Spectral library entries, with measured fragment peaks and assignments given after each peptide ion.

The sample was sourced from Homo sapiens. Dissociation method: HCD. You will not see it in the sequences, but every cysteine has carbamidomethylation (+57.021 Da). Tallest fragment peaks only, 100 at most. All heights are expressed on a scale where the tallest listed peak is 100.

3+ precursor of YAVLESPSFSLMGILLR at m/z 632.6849
120.0817 [23.8%] F immonium
136.0764 [15.0%] Y immonium
143.1183 [1.5%] internal AV-CO
156.1143 [1.6%]
157.0978 [1.4%] internal SP-CO
169.1342 [1.1%]
171.1127 [1.5%] internal AV
173.1297 [2.8%] internal SL-CO
175.1200 [13.4%] y(1)
185.0932 [3.0%] internal SP
185.1665 [1.5%] internal VL-CO
189.0693 [1.6%] internal MG
201.1254 [1.4%] internal SL
207.1140 [20.6%] a(2)
213.1623 [1.7%] internal VL
217.1389 [1.0%]
227.1764 [1.1%] internal IL
235.1090 [27.4%] b(2)
243.1352 [3.2%] internal LE
254.1143 [1.6%] internal SPS-H2O
267.6662 [1.6%]
271.1784 [3.0%] y(2)-NH3
272.1272 [1.7%] internal SPS
284.1981 [5.8%] internal AVL
288.2050 [11.0%] y(2)
289.1550 [1.8%]
302.1560 [1.7%] internal LMG
314.1499 [2.3%] internal PSF-H2O
330.1664 [1.8%] internal LES
332.1609 [1.5%] internal PSF
334.1782 [16.3%] b(3)
401.1849 [6.5%]
401.2899 [14.3%] y(3)
403.2008 [1.6%]
413.2432 [1.5%] internal AVLE
417.2159 [2.1%]
419.1935 [2.3%] internal SPSF
421.2137 [1.7%]
447.2623 [3.2%] b(4)
451.1807 [1.5%]
477.2409 [1.9%]
488.2182 [6.1%]
514.3727 [13.3%] y(4)
515.3828 [1.5%]
532.2682 [1.6%]
550.2489 [1.9%]
571.3962 [100.0%] y(5)
576.3048 [8.9%] b(5)
617.3551 [2.0%] y(11)²⁺
618.3228 [1.8%]
645.3301 [7.1%] b(6)-H2O
663.3360 [10.7%] b(6)
702.4363 [72.1%] y(6)
712.3535 [1.7%]
815.5228 [16.2%] y(7)
829.4144 [8.5%] b(8)-H2O
847.4237 [3.2%] b(8)
860.4618 [1.7%]
870.8282 [2.0%]
902.5533 [20.2%] y(8)
943.1108 [1.7%]
994.4749 [4.3%]
1049.6307 [3.2%] y(9)
1063.5144 [8.4%] b(10)-H2O
1081.5228 [2.5%] b(10)
1136.6544 [2.8%] y(10)
1233.7177 [2.7%] y(11)
Confidence in the match: 99%